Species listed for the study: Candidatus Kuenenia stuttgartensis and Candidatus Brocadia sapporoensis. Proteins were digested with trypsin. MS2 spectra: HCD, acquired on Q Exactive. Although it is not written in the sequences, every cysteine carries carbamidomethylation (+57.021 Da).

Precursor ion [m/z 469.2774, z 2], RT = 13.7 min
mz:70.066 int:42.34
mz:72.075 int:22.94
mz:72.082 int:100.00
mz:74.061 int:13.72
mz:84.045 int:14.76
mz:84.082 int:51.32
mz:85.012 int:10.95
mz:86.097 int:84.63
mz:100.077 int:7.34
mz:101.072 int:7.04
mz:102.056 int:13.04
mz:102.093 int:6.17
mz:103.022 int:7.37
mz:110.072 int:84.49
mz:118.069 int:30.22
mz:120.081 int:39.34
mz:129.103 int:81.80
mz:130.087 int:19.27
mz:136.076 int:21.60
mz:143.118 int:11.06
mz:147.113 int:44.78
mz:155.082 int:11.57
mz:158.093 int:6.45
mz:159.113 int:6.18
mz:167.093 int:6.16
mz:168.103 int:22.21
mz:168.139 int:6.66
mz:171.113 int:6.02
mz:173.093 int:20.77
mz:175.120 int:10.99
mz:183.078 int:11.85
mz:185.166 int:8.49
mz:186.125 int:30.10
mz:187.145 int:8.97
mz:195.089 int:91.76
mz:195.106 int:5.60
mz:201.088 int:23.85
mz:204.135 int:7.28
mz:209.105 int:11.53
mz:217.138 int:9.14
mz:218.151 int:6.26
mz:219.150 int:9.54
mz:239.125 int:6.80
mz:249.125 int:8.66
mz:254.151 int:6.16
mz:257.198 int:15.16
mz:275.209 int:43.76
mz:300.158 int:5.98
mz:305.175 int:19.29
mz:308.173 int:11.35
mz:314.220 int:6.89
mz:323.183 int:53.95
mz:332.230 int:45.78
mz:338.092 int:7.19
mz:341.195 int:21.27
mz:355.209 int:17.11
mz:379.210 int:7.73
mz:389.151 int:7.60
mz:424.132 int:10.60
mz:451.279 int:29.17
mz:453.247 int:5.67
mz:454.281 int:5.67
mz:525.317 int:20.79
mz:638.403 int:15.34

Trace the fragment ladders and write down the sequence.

The neutral mass calculated from the precursor m/z 469.2774 and charge 2+ is 936.540 Da.

y ladder, read from the C-terminal end, beginning with water plus a proton (19.018):
y1 147.113: +128.095 = K
y2 218.151: +71.038 = A
y3 355.209: +137.058 = H
y4 454.281: +99.072 = V
y5 525.317: +71.036 = A
y6 638.403: +113.086 = L/I
The whole peptide (MH+) lies 299.14 above the last y ion, matching possibly L/I + W

The b series goes from the N-terminus, and its starting value is a proton (1.007):
b2 201.088: +200.081 = possibly A + E
b3 300.158: +99.070 = V

What the steps support is [200.081]VLAVHAK; they leave the rest open. I and L are not distinguished.

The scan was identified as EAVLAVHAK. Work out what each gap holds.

Gap 200.081 -> EA (200.080)
Whole peptide: calculated 936.539 Da, measured 936.540.

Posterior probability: 99%
Fragment assignments: imm(V) = 72.08 | imm(E-H2O) = 84.05 | imm(K-NH3) = 84.08 | imm(L/I) = 86.10 | a1 = 102.06 | imm(H) = 110.07 | y1-H2O = 129.10 | y1-NH3 = 130.09 | y1 = 147.11 | a2 = 173.09 | b2-H2O = 183.08 | b2 = 201.09 | y2 = 218.15 | b3 = 300.16 | int(AVH) = 308.17 | y3 = 355.21 | int(AVHA) = 379.21 | y4 = 454.28 | y5 = 525.32 | y6 = 638.40